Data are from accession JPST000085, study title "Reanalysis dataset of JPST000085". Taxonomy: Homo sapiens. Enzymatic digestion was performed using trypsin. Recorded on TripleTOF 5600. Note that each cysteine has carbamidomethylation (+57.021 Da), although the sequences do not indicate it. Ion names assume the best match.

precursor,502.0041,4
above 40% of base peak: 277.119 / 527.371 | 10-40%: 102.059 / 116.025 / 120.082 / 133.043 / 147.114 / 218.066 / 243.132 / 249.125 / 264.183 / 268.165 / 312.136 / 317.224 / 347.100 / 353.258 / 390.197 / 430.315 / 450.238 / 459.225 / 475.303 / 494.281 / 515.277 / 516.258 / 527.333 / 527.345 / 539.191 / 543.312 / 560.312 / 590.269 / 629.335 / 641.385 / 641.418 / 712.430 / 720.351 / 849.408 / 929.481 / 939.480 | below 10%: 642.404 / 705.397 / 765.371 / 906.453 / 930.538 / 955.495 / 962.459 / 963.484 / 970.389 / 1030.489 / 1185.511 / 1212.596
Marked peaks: 147.114 y1 +K, 317.224 y3 +GL, 527.345 y5 +PL, 264.183 y5^2+, 641.385 y6 +N, 712.430 y7 +A, 929.481 y9 +GC, 277.119 b2 +FE, 390.197 b3 +L, 560.312 b5 +LG, 720.351 b6 +C, 962.459 b8 +EL, 249.125 a2, 268.165 internal PLG, 347.100 internal GCE, 120.082 immonium F, 133.043 immonium C(cam)
Peptide: FELLGCELNGCANPLGLK
Conf.: very strong
PTMs: only the fixed ones
Matched intensity: 44%
Cleavages seen: 11 of 17
From protein: Lactadherin (MFGE8, Q08431)
Protein positions: 220-237
Order taken from the database: F1-E2, L4-G5, E7-L8, G10-C11, P14-L15, G16-L17